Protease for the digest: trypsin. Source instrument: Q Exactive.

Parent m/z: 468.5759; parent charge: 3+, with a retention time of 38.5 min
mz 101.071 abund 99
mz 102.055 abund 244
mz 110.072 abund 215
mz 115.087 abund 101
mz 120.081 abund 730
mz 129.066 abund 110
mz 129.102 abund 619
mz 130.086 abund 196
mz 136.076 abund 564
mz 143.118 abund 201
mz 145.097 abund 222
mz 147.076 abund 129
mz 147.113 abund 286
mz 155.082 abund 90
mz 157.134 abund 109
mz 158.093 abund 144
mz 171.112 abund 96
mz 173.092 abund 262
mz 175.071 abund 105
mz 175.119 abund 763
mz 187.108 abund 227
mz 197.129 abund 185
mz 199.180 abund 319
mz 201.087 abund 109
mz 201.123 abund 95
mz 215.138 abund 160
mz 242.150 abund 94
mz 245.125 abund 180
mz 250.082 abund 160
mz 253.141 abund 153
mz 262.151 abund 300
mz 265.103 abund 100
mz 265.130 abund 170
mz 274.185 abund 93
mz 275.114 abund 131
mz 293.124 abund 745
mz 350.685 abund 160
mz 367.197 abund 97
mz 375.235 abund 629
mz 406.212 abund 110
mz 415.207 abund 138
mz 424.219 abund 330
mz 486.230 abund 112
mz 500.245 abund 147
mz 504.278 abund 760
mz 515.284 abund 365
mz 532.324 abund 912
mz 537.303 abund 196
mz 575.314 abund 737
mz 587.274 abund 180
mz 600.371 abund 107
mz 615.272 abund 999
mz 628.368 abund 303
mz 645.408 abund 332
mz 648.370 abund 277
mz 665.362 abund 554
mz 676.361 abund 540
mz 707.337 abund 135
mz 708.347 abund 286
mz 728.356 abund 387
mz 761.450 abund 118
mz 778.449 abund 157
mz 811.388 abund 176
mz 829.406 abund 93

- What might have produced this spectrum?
  DVRDEITAEISR
Est. probability: 99%
Runners-up: none found

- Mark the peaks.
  [(175.119, "y1"), (262.151, "y2"), (375.235, "y3"), (504.278, "y4"), (575.314, "y5"), (676.361, "y6"), (486.230, "b4"), (615.272, "b5"), (728.356, "b6"), (829.406, "b7"), (415.207, "b7(2+)"), (158.093, "y1-NH3"), (245.125, "y2-NH3"), (811.388, "b7-H2O"), (187.108, "a2"), (587.274, "a5"), (500.245, "VRDE internal"), (102.055, "E immonium")]